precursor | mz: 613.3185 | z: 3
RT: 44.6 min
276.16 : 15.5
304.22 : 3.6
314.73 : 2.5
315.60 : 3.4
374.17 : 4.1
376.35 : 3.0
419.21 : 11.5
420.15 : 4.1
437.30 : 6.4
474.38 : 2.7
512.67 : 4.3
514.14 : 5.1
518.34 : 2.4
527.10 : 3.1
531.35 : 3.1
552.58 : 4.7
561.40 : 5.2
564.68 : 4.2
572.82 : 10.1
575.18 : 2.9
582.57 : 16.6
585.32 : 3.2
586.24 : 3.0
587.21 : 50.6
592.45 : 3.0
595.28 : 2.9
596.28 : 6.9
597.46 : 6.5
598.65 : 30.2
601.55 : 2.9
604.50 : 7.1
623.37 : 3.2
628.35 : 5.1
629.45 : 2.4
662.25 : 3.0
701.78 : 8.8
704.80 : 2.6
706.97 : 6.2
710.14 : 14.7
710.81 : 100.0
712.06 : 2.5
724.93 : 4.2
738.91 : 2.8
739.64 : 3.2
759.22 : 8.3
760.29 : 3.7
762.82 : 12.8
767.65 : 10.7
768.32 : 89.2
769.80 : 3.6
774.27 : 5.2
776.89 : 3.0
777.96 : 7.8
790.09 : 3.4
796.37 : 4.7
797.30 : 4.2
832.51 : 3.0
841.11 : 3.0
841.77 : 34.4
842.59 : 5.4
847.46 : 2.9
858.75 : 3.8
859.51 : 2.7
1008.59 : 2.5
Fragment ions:
276.16: a2
304.22: b2
419.21: b3
420.15: b3 isotope
437.30: y3
623.37: y5
710.81: y13++
759.22: y14-H2O++ or y14-NH3++
768.32: y14++
841.77: y15++
1008.59: y9
ID: [Carbamidomethyl]-VFDPEGKGSLKADYVR, very weak
Precursor neutral mass: 1836.934 Da

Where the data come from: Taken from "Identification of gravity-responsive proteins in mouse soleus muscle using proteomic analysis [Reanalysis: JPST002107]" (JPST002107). This one is from Mus musculus. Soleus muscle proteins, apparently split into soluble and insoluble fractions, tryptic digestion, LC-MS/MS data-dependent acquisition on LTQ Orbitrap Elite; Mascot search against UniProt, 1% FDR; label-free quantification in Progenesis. enzyme=trypsin. Note that the data were acquired on LTQ Orbitrap Elite with CID fragmentation. MS2 resolution: low (0.5 m/z tolerance).